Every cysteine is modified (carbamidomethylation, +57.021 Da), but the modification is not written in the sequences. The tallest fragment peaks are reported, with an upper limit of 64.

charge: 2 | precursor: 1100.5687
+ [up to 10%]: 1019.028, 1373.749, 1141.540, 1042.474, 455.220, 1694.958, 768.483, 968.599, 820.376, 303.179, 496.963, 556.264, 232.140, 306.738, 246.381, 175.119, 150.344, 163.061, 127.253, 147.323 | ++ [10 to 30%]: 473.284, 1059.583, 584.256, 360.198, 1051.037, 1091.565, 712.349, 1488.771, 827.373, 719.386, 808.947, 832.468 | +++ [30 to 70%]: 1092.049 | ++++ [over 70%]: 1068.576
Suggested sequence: VPEEEKDTNVQVLM(+15.99)VLGAGR (confidence 0.99)
Mods: oxidation on M14
Elemental formula: C93H158N26O33S
Precursor mass error: +1.1 ppm
Explained intensity: 67%
Backbone bonds with an ion: 14 of 19
From protein: Protein arginine N-methyltransferase 5 (PRMT5, O14744)
Location: 349-368
Organism: Homo sapiens
Observed mass: 2199.123 Da
Fragment ions: y1 +R 175.12, y2 +G 232.14, y3 +A 303.18, y4 +G 360.20, y5 +L 473.28, y7 +M(+15.99)V 719.39, y8 +L 832.47, y10 +QV 1059.58, y13 +TNV 1373.75, y14 +D 1488.77, y15(2+) +K 808.95, y19(2+) 1051.04, b4 455.22, b5 +E 584.26, b6 +K 712.35, b7 +D 827.37, b9 +TN 1042.47, b10 +V 1141.54, y19-64(2+) 1019.03, a5 556.26, p-18(2+) 1091.57, p-17(2+) 1092.05

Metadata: The analysed material came from Homo sapiens. The digest was prepared with trypsin. Fragmentation was carried out by HCD.